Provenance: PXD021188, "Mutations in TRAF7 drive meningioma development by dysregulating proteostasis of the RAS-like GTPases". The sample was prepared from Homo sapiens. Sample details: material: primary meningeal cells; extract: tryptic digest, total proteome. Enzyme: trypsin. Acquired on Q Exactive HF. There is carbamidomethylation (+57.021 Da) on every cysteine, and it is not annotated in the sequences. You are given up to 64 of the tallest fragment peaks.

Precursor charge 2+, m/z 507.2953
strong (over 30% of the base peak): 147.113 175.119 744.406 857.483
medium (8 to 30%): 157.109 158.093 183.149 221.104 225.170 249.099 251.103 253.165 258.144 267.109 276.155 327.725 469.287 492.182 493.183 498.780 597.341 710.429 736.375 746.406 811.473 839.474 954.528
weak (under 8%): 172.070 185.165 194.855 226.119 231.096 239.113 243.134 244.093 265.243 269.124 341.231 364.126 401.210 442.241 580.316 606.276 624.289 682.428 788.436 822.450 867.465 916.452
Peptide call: RIAQQLER, 0.99
Calculated mass: 1012.5778 Da | Error: -1.7 ppm | Share of listed intensity explained: 52% | Bond coverage: 7 of 7 | Taxon: Homo sapiens | Residues whose order the peaks leave open: none
Peak assignments: y1-H2O 157.109, y1-NH3 158.093, y1 175.119, internal-LE 243.134, b2-NH3 253.165, b3 341.231, b4 469.287, precursor-NH3++ 498.780, b5-NH3 580.316, b5 597.341, b6 710.429, y6 744.406, a7 811.473, b7-NH3 822.450, b7 839.474, y7 857.483